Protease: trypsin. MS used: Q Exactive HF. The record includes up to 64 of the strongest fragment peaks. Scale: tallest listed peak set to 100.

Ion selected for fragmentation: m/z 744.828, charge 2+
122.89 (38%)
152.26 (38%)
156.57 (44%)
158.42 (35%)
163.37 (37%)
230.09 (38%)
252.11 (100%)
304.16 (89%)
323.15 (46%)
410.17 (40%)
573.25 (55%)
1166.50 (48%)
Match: GGHASSGSFQPGDER 0.90
Modified residues: none
Monoisotopic mass: 1487.6389 Da
Cleavages seen: 5 of 14
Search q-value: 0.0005
From protein: Conidiation-specific protein (Con-10), putative (AFUA_6G03210, Q4WD20)
Protein positions: 49-63
Neutral mass: 1487.641 Da
Fragment ions: 252.11 = b3, 304.16 = y2, 323.15 = b4, 410.17 = b5, 573.25 = y5, 1166.50 = y11